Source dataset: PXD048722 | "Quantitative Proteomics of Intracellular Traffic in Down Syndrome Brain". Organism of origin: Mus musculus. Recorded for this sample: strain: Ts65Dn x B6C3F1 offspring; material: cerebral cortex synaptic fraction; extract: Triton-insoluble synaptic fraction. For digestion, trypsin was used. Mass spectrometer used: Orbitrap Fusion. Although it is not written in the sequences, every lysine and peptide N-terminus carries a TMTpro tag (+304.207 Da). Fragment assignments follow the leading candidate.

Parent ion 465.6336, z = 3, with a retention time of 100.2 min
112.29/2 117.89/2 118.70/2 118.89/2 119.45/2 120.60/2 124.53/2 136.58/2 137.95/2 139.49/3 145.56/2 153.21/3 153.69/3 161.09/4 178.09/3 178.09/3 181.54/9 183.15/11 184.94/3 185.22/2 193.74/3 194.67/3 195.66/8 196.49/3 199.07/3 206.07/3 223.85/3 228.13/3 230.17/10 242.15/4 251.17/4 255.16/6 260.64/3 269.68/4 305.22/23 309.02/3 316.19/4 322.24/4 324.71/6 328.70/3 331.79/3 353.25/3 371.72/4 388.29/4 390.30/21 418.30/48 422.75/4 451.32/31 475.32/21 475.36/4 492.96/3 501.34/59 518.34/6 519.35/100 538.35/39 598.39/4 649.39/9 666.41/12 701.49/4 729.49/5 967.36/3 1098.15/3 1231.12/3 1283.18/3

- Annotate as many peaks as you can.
  242.15 = int(IQ); 269.68 = y2++; 305.22 = tag ion; 324.71 = y3-H2O++; 390.30 = a1; 418.30 = b1; 451.32 = y1; 501.34 = b2-H2O; 519.35 = b2; 538.35 = y2; 598.39 = b3-H2O; 649.39 = y3-NH3; 666.41 = y3; 701.49 = a4; 729.49 = b4

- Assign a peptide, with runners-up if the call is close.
  ITPIQSK [very likely]